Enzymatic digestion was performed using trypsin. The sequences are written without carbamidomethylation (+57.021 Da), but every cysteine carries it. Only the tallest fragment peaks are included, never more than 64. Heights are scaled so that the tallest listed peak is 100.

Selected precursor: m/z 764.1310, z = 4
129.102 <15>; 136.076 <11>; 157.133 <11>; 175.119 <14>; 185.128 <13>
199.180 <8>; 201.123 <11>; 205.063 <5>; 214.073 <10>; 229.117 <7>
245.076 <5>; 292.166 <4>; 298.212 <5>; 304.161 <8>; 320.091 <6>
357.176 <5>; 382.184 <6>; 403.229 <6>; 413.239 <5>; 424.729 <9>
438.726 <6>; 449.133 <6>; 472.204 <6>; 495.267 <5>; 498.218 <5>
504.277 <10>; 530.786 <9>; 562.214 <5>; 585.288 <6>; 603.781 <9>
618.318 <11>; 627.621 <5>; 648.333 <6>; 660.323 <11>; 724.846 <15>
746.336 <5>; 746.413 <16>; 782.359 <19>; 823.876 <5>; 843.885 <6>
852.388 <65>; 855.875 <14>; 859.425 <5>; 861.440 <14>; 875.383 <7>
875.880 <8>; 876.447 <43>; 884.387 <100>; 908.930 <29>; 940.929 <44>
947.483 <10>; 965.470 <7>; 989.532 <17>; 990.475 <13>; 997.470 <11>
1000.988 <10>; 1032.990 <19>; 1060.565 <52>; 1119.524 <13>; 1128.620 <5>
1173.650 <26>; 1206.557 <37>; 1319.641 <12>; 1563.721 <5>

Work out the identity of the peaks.
- y1, 175.12
- y2, 304.16
- y3, 403.23
- y4, 504.28
- y5, 618.32
- y6, 746.41
- y7, 861.44
- y8, 990.48
- y9, 1119.52
- y10, 1206.56
- y10^2+, 603.78
- y11, 1319.64
- y11^2+, 660.32
- y12^2+, 724.85
- y13, 1563.72
- y13^2+, 782.36
- y14^2+, 855.88
- y15^2+, 884.39
- y16^2+, 940.93
- y16^3+, 627.62
- y17^2+, 997.47
- y18^2+, 1032.99
- b2, 292.17
- b5, 648.33
- b6^2+, 382.18
- b7, 876.45
- b7^2+, 438.73
- b8, 989.53
- b8^2+, 495.27
- b9, 1060.57
- b9^2+, 530.79
- b10, 1173.65
- y14-64^2+, 823.88
- y15-64^2+, 852.39
- y15-18^2+, 875.38
- y15-17^2+, 875.88
- y16-64^2+, 908.93
- y17-64^2+, 965.47
- y18-64^2+, 1000.99
- b6-17, 746.34
- b7-17, 859.43
- internal IA-28, 157.13
- internal IA, 185.13
- internal LS, 201.12
- internal GM(+15.99), 205.06
- internal DL, 229.12
- internal DE, 245.08
- internal IIA, 298.21
- internal GM(+15.99)D, 320.09
- internal DLQ, 357.18
- internal DIIA, 413.24
- internal GM(+15.99)DE, 449.13
- internal DLQD, 472.20
- imm. Y, 136.08

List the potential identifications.
YKDLQDIIAILGM(+15.99)DELSEEDKNTVER
Assignment confidence: very strong
Runners-up: none close

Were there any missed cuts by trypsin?
Count: 2. Location: after K2 and K21.

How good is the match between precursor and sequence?
With a calculated m/z of 764.1300, the error comes to +1.3 ppm.